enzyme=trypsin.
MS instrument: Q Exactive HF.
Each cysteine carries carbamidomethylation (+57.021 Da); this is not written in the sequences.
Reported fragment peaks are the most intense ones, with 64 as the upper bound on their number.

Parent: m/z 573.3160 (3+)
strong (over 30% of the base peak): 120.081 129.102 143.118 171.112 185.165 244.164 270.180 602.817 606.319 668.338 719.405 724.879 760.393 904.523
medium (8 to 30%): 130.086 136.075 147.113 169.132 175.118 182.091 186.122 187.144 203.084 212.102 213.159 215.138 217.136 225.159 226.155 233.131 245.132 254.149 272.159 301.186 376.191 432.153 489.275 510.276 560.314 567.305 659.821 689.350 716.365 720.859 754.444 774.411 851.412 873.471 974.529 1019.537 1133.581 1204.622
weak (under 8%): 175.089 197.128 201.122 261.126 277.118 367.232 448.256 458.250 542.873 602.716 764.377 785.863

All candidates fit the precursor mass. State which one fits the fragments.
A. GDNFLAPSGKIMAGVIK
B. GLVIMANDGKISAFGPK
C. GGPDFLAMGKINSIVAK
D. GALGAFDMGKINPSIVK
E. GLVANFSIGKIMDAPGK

B. Counting the matched b and y ions gives 2 for A, 18 for B, 2 for C, 1 for D and 7 for E.

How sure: 99%
Identified fragments: 147.113 is y1; 244.164 is y2; 301.186 is y3; 448.256 is y4; 606.319 is y6; 719.405 is y7; 904.523 is y9; 1019.537 is y10; 510.276 is y10++; 1133.581 is y11; 567.305 is y11++; 1204.622 is y12; 602.817 is y12++; 668.338 is y13++; 724.879 is y14++; 774.411 is y15++; 171.112 is b2; 270.180 is b3; 129.102 is y1-H2O; 130.086 is y1-NH3; 226.155 is y2-H2O; 659.821 is y13-NH3++; 716.365 is y14-NH3++; 143.118 is a2; 175.089 is int. MA-CO; 185.165 is int. LV-CO; 186.122 is int. GK; 201.122 is int. IS; 203.084 is int. MA; 213.159 is int. LV; 217.136 is int. IM-CO; 245.132 is int. IM; 254.149 is int. ISA-H2O; 272.159 is int. ISA; 432.153 is int. MAND; 120.081 is imm F